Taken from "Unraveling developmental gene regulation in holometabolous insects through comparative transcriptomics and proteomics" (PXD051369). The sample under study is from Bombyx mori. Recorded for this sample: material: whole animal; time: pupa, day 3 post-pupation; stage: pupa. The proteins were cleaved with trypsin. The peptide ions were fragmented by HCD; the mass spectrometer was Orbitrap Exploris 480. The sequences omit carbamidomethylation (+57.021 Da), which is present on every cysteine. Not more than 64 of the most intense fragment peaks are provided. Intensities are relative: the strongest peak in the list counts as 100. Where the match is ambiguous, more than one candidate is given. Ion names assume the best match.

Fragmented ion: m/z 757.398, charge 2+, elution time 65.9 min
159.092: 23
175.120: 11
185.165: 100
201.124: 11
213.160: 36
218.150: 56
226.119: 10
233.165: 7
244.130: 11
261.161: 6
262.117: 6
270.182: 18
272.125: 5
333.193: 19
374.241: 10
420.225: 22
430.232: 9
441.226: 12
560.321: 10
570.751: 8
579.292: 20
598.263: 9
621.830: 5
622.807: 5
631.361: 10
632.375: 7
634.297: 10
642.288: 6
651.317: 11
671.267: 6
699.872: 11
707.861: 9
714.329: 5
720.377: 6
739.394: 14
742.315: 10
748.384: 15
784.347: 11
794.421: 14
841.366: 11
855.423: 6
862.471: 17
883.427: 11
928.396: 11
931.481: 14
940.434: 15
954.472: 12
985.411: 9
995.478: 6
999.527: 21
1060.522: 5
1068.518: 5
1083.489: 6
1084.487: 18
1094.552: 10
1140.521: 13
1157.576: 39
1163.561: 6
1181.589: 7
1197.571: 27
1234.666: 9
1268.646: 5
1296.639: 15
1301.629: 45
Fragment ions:
mz,ion
159.092,immonium W
185.165,a2
201.124,y2-NH3
213.160,b2
218.150,y2
270.182,b3
374.241,y4
560.321,y5
579.292,y10++
598.263,int PEHYA
622.807,y11++
631.361,y6
651.317,y12++
707.861,y13++
748.384,parent-H2O++
784.347,int PEHYAW
794.421,y7
883.427,b8
931.481,y8
954.472,b9
1060.522,y9
1157.576,y10
1197.571,b11
1268.646,a12
1296.639,b12
1301.629,y12
Candidate: VIGSPEHYAWGVKA (confidence 0.99)
Chemical formula: C71H104N18O19
Calculated monoisotopic mass: 1512.7725 Da
Share of listed intensity explained: 59%
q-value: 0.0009
Peptide ends: one end was not made by the enzyme